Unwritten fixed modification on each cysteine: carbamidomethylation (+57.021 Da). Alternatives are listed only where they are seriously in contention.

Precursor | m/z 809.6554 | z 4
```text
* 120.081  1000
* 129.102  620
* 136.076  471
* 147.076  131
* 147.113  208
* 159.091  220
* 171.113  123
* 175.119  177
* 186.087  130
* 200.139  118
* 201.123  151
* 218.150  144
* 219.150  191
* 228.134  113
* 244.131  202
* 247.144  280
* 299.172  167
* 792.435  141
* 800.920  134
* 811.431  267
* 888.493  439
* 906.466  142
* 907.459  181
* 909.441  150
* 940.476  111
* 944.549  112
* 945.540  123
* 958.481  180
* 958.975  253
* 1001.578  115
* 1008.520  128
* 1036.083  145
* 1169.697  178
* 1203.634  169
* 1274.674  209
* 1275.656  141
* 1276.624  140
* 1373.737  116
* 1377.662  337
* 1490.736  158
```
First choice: AINHILEDLDTNVDKQLSFEEFSM(ox)LVAK 60% / something else 40%
Measured neutral mass: 3234.592 Da
Annotation: 147.113 y1 | 218.150 y2 | 811.431 y7 | 940.476 y8 | 299.172 b3 | 906.466 b8 | 129.102 y1-H2O | 200.139 y2-H2O | 201.123 y2-NH3 | 958.481 b17-NH3^2 | 120.081 imm. F | 958.975 b17-NH3^2 isotope

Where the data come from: Peptides were produced with trypsin as the protease. Fragmentation by HCD; spectra measured on Q Exactive HF.